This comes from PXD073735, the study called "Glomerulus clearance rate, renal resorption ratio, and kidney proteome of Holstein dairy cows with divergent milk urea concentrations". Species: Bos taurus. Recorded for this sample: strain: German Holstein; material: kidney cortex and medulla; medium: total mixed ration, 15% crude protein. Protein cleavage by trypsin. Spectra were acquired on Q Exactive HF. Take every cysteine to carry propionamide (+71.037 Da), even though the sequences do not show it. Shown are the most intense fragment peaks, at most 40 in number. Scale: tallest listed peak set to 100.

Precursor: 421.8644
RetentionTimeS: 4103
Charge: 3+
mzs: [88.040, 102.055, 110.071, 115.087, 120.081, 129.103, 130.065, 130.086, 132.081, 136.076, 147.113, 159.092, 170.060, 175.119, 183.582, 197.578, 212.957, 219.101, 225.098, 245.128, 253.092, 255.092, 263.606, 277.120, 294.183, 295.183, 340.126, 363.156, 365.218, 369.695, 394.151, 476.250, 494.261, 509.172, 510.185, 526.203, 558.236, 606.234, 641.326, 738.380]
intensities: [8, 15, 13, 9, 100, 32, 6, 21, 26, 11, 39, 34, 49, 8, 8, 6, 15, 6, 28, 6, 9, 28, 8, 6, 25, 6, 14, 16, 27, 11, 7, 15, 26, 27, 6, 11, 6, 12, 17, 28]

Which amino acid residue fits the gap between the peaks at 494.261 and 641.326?
The two peaks differ by 147.065; this matches phenylalanine (F), residue mass 147.068.

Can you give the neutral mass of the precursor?
A neutral mass of 1262.571 Da follows from (m/z − 1.00728) × 3.

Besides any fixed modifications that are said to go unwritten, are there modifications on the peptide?
No modifications to list.

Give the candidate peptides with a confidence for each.
WSHDPFEAFK - 99%

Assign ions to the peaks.
immonium D (88.040); immonium E (102.055); immonium H (110.071); immonium F (120.081); y1-H2O (129.103); y1-NH3 (130.086); y1 (147.113); immonium W (159.092); SH internal (225.098); PF internal (245.128); HD internal (253.092); b4++ (263.606); FE internal (277.120); y2 (294.183); SHD internal (340.126); y3 (365.218); y6++ (369.695); y4-H2O (476.250); y4 (494.261); b4 (526.203); y5 (641.326); y6 (738.380)